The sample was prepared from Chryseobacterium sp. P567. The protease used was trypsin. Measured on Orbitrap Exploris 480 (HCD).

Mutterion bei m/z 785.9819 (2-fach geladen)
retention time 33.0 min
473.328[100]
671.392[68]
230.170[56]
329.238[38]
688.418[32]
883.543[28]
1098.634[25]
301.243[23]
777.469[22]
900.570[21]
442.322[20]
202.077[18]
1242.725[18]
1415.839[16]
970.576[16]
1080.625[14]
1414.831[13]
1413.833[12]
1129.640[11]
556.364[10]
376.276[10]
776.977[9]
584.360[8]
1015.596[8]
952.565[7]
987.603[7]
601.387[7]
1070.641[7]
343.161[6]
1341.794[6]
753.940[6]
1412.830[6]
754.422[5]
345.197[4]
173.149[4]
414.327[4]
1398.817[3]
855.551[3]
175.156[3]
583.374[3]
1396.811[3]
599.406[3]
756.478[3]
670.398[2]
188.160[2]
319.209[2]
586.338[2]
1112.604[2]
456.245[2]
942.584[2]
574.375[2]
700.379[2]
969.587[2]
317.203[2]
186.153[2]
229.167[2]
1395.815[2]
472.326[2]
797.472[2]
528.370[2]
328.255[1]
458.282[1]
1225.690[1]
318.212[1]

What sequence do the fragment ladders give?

The uncharged mass of the precursor at m/z 785.9819 (2+) is 1569.949 Da.

The y-ion series, read from the C-terminus, with a start of 19.018 (water plus a proton):
y1 376.276: +357.258 = K(+229.16)
y2 473.328: +97.052 = P
y3 601.387: +128.059 = Q
y4 688.418: +87.031 = S
y6 900.570: +212.152 = a gap that could be L/I + V
y7 1015.596: +115.026 = D
y8 1129.640: +114.044 = N
y9 1242.725: +113.085 = L/I
Intact peptide (MH+) less the final y ion: 328.23 = V with the terminal +229.16

The b series goes from the N-terminus, and its starting value is a proton (1.007):
b1 329.238: +328.231 = V with the terminal +229.16
b2 442.322: +113.084 = L/I
b3 556.364: +114.042 = N
b4 671.392: +115.028 = D
b6 883.543: +212.151 = a gap that could be L/I + V
b7 970.576: +87.033 = S
b8 1098.634: +128.058 = Q
Gap between the last b ion and the whole peptide (MH+, less water): 454.31 = a gap that could be K(+229.16) + P

The steps fix (tmt)-VLND(212.151 Da)SQPK(tmt), where a mass stands for residues that they leave open. Any L could be I.

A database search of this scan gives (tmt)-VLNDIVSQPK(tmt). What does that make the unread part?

212.151 Da is IV, whose residues add up to 212.152.
Total: 1569.950 Da calculated, 1569.949 Da from the precursor.

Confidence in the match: 99%
Peak annotations:
  230.170 tag ion
  301.243 a1+
  329.238 b1+
  343.161 internal-LND
  376.276 y1+
  414.327 a2+
  442.322 b2+
  456.245 internal-LNDI
  473.328 y2+
  528.370 a3+
  556.364 b3+
  583.374 y3-H2O+
  584.360 y3-NH3+
  601.387 y3+
  671.392 b4+
  688.418 y4+
  776.977 parent-H2O++
  777.469 parent-NH3++
  855.551 a6+
  883.543 b6+
  900.570 y6+
  942.584 a7+
  952.565 b7-H2O+
  970.576 b7+
  1015.596 y7+
  1070.641 a8+
  1080.625 b8-H2O+
  1098.634 b8+
  1112.604 y8-NH3+
  1129.640 y8+
  1225.690 y9-NH3+
  1242.725 y9+